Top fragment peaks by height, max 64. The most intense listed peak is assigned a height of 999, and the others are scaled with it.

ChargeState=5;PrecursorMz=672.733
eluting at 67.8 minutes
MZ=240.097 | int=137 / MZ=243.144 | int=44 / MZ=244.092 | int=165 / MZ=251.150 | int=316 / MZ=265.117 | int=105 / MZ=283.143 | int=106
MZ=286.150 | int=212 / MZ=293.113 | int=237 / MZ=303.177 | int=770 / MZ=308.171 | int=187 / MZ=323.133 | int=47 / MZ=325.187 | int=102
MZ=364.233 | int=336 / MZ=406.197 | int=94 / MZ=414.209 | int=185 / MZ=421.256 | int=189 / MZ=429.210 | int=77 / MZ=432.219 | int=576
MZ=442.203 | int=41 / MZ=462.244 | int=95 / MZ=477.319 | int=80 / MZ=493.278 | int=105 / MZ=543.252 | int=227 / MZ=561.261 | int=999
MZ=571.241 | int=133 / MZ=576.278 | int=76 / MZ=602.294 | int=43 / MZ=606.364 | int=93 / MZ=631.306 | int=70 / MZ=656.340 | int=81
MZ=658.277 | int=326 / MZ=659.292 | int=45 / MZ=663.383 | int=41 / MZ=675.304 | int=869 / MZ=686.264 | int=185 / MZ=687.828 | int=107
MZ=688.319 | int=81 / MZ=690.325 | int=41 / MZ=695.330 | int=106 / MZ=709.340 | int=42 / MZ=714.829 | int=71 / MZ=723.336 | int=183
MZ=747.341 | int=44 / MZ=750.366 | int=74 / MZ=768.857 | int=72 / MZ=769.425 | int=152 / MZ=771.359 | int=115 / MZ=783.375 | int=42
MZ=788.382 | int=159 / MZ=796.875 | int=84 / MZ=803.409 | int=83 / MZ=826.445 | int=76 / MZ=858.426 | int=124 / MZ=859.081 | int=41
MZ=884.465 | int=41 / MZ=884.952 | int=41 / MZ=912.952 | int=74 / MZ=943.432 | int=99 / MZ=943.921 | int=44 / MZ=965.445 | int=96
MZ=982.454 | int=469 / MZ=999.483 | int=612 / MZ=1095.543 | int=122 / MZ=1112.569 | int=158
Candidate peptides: {"(cam)-ADNKFNKEQQNAFYEILHLPNLNEEQR": "likely, 65%", "ADNKFNK(cam)EQQNAFYEILHLPNLNEEQR": "unlikely, 5%"}
These differ only in where the modification sits.
Neutral mass: 3358.629 Da
Ions assigned for the first candidate:
303.177	y2
432.219	y3
561.261	y4
675.304	y5
788.382	y6
999.483	y8
1112.569	y9
244.092	b2
747.341	b6
687.828	b11^2
723.336	b12^2
796.875	b13^2
286.150	y2-NH3
414.209	y3-H2O
543.252	y4-H2O
658.277	y5-NH3
771.359	y6-NH3
982.454	y8-NH3
1095.543	y9-NH3
714.829	b12-NH3^2
243.144	internal NK
251.150	internal LH
265.117	internal YE-CO
293.113	internal YE
325.187	internal LPN
364.233	internal ILH
406.197	internal YEI
442.203	internal QQNA
462.244	internal HLPN
477.319	internal ILHL
493.278	internal EILH

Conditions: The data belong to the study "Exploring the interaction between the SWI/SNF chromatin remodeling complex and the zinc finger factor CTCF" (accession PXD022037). Sample source (organism): Homo sapiens. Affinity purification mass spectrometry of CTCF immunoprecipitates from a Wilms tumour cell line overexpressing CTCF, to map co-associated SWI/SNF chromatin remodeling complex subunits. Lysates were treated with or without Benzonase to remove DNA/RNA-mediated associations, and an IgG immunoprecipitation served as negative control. Conditions of this sample: strain: WiT49; material: cell lysate immunoprecipitate; genotype: CTCF overexpression; treatment: anti-CTCF immunoprecipitation; lysate pretreatment: Benzonase. Proteolysis: trypsin. Instrument: Q Exactive HF (fragmentation by HCD).